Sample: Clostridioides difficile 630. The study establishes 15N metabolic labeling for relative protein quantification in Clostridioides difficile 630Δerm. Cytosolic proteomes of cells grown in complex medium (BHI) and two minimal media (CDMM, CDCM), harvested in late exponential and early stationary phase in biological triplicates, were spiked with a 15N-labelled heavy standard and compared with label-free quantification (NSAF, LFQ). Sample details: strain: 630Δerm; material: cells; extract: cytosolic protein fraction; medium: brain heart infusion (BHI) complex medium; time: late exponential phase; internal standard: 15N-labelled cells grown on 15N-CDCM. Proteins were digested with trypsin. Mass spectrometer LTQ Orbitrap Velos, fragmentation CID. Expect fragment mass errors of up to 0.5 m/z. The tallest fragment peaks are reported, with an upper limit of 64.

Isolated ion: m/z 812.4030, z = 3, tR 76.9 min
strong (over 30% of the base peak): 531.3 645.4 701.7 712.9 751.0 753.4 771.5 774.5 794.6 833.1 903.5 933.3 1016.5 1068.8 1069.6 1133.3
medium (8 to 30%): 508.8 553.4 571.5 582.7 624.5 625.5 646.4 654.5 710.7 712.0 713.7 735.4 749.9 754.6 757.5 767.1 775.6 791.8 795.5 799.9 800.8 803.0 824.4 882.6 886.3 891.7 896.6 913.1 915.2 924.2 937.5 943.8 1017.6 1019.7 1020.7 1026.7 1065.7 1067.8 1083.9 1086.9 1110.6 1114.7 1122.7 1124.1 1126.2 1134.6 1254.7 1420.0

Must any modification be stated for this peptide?
No reportable modification.

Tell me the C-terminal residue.
Arginine (R).

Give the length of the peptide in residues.
23 residues.

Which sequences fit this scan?
1. GIVDSVTVDELGSFLEENPSTAR 0.99

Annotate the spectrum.
| m/z | ion |
|---|---|
| 531.3 | y5 |
| 553.4 | b6-H2O |
| 571.5 | b6 |
| 645.4 | y6 |
| 646.4 | y6 iso1 |
| 654.5 | y12^2+ or b7-H2O |
| 701.7 | b14-H2O^2+ |
| 710.7 | b14^2+ or y13^2+ |
| 771.5 | b8 |
| 774.5 | y7 |
| 833.1 | y15^2+ |
| 882.6 | y16^2+ |
| 903.5 | y8 |
| 924.2 | y17-H2O^2+ |
| 933.3 | y17^2+ |
| 1016.5 | y9 |
| 1017.6 | y9 iso1 |
| 1083.9 | y20^2+ |
| 1133.3 | y21^2+ |
| 1254.7 | b13-H2O |

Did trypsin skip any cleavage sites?
Missed cleavages: none.